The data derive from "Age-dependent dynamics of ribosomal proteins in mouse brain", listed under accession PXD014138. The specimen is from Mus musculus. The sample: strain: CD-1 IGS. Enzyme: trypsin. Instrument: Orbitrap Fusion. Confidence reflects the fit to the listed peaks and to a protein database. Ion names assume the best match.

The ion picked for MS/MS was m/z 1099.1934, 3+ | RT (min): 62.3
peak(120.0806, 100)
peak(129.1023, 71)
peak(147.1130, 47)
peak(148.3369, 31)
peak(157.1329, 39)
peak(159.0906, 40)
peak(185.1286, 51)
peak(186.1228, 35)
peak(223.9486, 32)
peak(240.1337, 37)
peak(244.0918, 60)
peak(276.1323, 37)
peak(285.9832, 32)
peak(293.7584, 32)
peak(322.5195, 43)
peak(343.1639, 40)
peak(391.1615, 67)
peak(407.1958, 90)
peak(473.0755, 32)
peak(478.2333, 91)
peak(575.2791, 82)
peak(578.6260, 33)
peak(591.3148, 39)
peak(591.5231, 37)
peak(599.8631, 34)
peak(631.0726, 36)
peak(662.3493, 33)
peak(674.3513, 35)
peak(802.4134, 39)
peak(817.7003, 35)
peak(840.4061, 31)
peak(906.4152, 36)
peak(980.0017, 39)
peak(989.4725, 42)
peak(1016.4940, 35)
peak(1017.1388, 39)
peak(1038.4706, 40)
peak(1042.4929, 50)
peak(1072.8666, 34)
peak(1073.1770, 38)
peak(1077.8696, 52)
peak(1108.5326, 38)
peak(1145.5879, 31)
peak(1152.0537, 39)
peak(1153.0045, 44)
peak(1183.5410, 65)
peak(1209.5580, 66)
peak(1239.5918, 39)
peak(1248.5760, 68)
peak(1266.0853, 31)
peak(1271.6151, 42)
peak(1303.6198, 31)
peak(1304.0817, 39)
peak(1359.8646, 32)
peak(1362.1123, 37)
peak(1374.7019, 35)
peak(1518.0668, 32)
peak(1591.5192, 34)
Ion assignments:
y1 147.1130
y3 407.1958
y4 478.2333
y5 591.3148
y6 662.3493
y11 1209.5580
y21(2+) 1183.5410
b2 185.1286
b5 575.2791
b6 674.3513
b7 802.4134
b17(2+) 980.0017
b19(2+) 1108.5326
y1-18 129.1023
a2 157.1329
int(QDV) 343.1639
int(FQD) 391.1615
immonium F 120.0806
immonium W 159.0906
Best candidate: ALFQDVQKPSQDEWGKTQEAM(+15.99)EAALAMEK (prob. 90%)
Modifications: oxidation on M21 | Chemical formula: C142H223N37O49S2 | Mass error: +1.4 ppm | Observed mass: 3294.558 Da | Order not fixed by the main ion series: A1-L2, F3-D5, P9-T17, A20-A23, M27-E28